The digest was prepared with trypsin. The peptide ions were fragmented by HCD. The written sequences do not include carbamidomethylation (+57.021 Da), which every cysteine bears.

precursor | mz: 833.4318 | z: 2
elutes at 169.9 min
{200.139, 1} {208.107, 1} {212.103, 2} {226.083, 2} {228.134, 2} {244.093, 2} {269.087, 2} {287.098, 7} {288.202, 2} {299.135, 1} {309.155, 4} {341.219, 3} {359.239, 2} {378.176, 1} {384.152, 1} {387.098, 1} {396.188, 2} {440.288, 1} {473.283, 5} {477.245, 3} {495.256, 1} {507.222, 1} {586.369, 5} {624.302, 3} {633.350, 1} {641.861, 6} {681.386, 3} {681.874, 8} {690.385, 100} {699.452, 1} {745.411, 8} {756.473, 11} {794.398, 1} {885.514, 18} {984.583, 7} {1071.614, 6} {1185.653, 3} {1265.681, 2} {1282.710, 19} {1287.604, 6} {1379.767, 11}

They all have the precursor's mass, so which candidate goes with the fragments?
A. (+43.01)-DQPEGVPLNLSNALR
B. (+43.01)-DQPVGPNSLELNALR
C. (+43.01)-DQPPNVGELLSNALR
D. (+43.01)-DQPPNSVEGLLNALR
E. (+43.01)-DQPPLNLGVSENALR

(+43.01)-DQPPNSVEGLLNALR, option D.

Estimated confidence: 99%
Assignments: 200.139 internal-LN-CO, 212.103 internal-PN, 228.134 internal-LN, 269.087 b2-H2O, 287.098 b2, 288.202 y2, 299.135 internal-PNS, 309.155 internal-PPN, 341.219 internal-LLN, 359.239 y3, 384.152 b3, 396.188 internal-PPNS, 473.283 y4, 495.256 internal-PPNSV, 586.369 y5, 624.302 internal-PPNSVE, 633.350 y12-NH3²⁺, 641.861 y12²⁺, 681.386 y13-H2O²⁺, 681.874 y13-NH3²⁺, 690.385 y13²⁺, 699.452 y6, 745.411 y14-H2O²⁺, 756.473 y7, 885.514 y8, 984.583 y9, 1071.614 y10, 1185.653 y11, 1265.681 y12-NH3, 1282.710 y12, 1379.767 y13